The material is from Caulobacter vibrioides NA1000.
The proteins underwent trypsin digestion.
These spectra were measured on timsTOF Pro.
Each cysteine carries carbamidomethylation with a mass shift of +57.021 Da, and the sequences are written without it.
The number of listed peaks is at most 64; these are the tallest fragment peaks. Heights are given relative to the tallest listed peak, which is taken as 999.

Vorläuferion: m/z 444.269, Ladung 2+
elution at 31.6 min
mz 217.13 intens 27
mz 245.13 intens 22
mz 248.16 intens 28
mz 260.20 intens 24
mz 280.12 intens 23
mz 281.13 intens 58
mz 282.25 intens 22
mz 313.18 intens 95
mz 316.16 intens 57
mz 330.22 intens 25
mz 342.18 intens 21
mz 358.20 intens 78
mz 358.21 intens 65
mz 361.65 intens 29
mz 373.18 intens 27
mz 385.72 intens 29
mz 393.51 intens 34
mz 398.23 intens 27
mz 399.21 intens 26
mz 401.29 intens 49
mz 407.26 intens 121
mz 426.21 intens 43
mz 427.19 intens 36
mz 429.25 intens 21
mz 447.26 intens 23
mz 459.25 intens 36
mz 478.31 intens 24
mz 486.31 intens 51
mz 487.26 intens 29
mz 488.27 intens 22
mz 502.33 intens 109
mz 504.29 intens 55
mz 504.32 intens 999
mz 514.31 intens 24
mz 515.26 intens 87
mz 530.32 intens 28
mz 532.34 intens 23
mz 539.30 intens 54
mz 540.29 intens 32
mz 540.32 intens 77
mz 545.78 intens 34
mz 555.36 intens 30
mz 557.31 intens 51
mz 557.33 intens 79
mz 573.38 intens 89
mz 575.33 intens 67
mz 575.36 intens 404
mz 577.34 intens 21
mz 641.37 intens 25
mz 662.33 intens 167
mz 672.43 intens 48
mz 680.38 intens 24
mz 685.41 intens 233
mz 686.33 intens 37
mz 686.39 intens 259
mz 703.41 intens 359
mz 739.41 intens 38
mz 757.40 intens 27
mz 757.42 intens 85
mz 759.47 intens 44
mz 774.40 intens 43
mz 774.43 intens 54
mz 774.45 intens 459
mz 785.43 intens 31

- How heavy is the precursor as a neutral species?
  From (m/z − 1.00728) × 2 we get 886.523 Da.

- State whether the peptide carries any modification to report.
  No, nothing to report.

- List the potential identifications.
  1. LAQAPFLK, probability 0.99

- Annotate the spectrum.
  {"504.32": "y4", "774.45": "y7", "575.36": "y5", "703.41": "y6", "686.39": "y6-NH3", "407.26": "y3", "313.18": "b3", "757.42": "y7-NH3", "358.21": "int PFL", "316.16": "int APF", "217.13": "int PF-CO", "260.20": "y2", "245.13": "int PF"}

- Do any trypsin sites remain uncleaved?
  No missed cleavages.

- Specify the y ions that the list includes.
  y2, y3, y4, y5, y6 and y7.

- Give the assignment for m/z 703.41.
  The signal at m/z 703.41 corresponds to y6, namely the last 6 residues (QAPFLK), charge 1+.

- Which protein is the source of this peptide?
  ATP-dependent protease ATPase subunit HslU (hslU, B8GW06), residues 73 to 80.